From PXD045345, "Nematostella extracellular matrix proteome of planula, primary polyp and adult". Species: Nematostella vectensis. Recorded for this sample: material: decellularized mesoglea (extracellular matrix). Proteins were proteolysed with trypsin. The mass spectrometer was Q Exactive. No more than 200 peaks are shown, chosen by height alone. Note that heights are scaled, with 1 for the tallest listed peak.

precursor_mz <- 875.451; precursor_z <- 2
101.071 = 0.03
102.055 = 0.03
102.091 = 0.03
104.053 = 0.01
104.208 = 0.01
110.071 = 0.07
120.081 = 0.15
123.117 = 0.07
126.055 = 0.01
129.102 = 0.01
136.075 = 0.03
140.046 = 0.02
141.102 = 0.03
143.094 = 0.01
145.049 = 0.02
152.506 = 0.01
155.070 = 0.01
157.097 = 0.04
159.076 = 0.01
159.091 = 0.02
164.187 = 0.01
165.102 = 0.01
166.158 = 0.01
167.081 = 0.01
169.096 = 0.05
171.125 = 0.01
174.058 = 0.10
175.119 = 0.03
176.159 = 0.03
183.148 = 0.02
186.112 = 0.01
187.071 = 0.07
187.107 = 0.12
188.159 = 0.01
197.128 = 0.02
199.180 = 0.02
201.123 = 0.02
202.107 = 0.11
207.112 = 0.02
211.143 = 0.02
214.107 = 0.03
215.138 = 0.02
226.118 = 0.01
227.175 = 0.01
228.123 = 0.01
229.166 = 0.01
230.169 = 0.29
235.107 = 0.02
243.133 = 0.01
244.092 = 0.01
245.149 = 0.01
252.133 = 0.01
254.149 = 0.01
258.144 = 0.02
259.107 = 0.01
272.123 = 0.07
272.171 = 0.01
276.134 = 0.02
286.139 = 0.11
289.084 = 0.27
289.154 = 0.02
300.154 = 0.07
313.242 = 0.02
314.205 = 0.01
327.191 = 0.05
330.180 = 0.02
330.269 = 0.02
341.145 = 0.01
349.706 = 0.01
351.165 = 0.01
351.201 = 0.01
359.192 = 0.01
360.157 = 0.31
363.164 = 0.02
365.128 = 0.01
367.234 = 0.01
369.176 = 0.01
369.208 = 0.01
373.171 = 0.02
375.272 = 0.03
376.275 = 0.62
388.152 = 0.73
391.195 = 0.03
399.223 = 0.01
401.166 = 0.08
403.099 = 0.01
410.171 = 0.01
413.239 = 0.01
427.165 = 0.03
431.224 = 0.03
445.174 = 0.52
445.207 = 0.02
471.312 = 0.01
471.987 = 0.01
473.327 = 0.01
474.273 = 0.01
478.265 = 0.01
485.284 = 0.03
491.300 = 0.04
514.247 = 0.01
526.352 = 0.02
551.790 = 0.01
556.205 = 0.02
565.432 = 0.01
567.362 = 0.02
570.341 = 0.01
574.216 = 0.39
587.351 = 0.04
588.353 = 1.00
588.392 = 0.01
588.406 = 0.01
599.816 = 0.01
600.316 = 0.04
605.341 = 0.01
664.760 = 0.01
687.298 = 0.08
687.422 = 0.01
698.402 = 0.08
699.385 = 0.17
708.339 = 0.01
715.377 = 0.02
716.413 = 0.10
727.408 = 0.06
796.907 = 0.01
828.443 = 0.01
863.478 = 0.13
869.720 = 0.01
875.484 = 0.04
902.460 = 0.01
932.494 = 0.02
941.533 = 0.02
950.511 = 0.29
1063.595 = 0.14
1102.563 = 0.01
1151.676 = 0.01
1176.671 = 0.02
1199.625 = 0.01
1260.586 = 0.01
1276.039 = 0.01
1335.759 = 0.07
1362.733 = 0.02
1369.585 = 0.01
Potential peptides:
#1 [Acetyl]-MDVGELLSFQPDK[TMT6plex], 0.99
Molecular formula: C75[13C]4H125N16[15N]O25S; Explained intensity: 77%; Bond coverage: 12 of 12; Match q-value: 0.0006
Explained peaks: 101.071 -> imm Q | 102.055 -> imm E | 104.053 -> imm M | 120.081 -> imm F | 129.102 -> int. VG-CO | 157.097 -> int. VG | 159.076 -> int. GE-CO | 174.058 -> b1 | 187.071 -> int. GE | 199.180 -> int. LL-CO | 201.123 -> int. LS | 207.112 -> int. SF-CO | 215.138 -> int. EL-CO | 226.118 -> int. QP | 227.175 -> int. LL | 230.169 -> whole tag | 235.107 -> int. SF | 243.133 -> int. EL | 272.123 -> int. DVG | 276.134 -> int. FQ | 286.139 -> int. VGE | 289.084 -> b2 | 300.154 -> int. GEL | 314.205 -> int. LLS | 341.145 -> int. QPD | 360.157 -> a3 | 363.164 -> int. SFQ | 376.275 -> y1 | 388.152 -> b3 | 399.223 -> int. VGEL | 401.166 -> int. DVGE | 413.239 -> int. GELL | 427.165 -> b4-H2O | 445.174 -> b4 | 474.273 -> y2-NH3 | 491.300 -> y2 | 556.205 -> b5-H2O | 570.341 -> y3-H2O | 574.216 -> b5 | 588.353 -> y3 | 687.298 -> b6 | 698.402 -> y4-H2O | 699.385 -> y4-NH3 | 716.413 -> y4 | 863.478 -> y5 | 932.494 -> y6-H2O | 950.511 -> y6 | 1063.595 -> y7 | 1176.671 -> y8 | 1362.733 -> y10